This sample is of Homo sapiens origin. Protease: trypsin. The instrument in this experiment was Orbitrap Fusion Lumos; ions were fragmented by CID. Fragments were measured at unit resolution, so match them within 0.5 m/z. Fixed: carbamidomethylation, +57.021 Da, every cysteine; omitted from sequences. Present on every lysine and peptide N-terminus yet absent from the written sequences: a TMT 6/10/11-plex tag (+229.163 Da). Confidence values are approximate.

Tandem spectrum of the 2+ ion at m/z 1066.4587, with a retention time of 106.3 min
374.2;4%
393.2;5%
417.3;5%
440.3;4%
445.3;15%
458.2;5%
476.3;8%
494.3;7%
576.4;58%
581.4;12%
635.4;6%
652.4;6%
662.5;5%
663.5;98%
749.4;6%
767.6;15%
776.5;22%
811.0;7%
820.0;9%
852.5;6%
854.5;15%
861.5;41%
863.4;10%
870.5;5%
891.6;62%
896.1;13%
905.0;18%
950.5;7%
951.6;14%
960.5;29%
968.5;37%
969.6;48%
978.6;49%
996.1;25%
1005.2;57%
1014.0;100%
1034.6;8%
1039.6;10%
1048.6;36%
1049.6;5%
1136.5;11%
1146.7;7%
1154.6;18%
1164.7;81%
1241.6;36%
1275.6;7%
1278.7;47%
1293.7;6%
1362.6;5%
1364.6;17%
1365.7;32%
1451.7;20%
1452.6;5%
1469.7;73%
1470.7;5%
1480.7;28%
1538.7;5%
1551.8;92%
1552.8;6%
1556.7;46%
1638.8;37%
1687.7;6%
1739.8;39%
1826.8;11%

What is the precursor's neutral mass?
The expression (m/z − 1.00728) × 2 evaluates to 2130.903 Da.

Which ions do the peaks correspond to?
y4 = 393.2; y5 +T = 494.3; y6 +S = 581.4; y7 +A = 652.4; y8 +D = 767.6; y9 +S = 854.5; y10 +N = 968.5; y11 +W = 1154.6; y12 +S = 1241.6; y14 +PM = 1469.7; y15 +S = 1556.7; y16 +M = 1687.7; b2 +SG = 374.2; b3 +A = 445.3; b4 +M = 576.4; b5 +S = 663.5; b7 +PM = 891.6; b8 +S = 978.6; b9 +W = 1164.7; b10 +N = 1278.7; b11 +S = 1365.7; b12 +D = 1480.7; b13 +A = 1551.8; b14 +S = 1638.8; b15 +T = 1739.8; b16 +S = 1826.8; y5-H2O = 476.3; y8-H2O = 749.4; y11-H2O = 1136.5; y14-H2O = 1451.7; y15-H2O = 1538.7; b8-H2O = 960.5; b9-H2O = 1146.7; a3 = 417.3; a5 = 635.4; a7 = 863.4; y14 M+1 = 1470.7; b13 M+1 = 1552.8

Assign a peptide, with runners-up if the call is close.
SGAMSPMSWNSDASTSEAS
Confidence: secure

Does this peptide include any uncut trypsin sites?
Zero missed sites.